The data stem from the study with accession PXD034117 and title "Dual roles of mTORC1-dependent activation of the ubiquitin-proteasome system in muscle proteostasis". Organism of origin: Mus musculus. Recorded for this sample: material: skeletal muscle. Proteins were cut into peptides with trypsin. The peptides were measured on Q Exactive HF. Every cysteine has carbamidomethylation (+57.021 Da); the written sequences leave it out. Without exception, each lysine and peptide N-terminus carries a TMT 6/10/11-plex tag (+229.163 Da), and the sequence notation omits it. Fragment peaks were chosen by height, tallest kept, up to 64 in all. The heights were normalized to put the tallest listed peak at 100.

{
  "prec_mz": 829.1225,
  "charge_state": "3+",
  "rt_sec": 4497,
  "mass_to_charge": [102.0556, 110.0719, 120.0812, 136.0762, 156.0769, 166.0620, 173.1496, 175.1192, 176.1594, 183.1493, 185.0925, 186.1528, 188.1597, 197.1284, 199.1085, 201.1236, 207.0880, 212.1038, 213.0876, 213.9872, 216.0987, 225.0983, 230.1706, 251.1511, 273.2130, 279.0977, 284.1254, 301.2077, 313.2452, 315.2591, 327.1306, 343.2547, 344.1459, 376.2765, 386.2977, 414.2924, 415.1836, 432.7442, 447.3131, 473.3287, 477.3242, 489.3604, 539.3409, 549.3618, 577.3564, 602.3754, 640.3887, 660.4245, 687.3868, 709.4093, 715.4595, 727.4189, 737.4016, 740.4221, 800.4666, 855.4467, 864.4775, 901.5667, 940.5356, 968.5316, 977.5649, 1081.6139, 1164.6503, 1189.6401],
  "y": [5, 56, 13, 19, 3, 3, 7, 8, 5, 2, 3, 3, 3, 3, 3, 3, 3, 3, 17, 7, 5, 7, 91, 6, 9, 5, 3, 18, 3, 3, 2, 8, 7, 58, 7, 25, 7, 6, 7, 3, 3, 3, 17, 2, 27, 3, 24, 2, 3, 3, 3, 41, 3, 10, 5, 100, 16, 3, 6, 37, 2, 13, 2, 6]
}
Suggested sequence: ALYYDLITNPDIHSTYK [99%]
Modified residues: only the fixed ones | Elemental formula: C110[13C]8H179N23[15N]2O33 | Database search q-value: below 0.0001 | Precursor neutral mass: 2484.346 Da | Order taken from the database: T8-N9, P10-D11
Labelled peaks:
ion	m/z
y1	376.28
y2	539.34
y3	640.39
y4	727.42
y5	864.48
y5 2+	432.74
y6	977.56
y8	1189.64
b1	301.21
b2	414.29
b3	577.36
b4	740.42
b5	855.45
b6	968.53
b7	1081.61
y4-H2O	709.41
b8-H2O	1164.65
a1	273.21
a2	386.30
a3	549.36
a6	940.54
int(PD-CO)	185.09
int(HS-H2O)	207.09
int(NP)	212.10
int(PD)	213.09
int(TN)	216.10
int(HS)	225.10
int(IH)	251.15
int(YD)	279.10
int(NPD)	327.13
H immonium	110.07
Y immonium	136.08
tag ion	230.17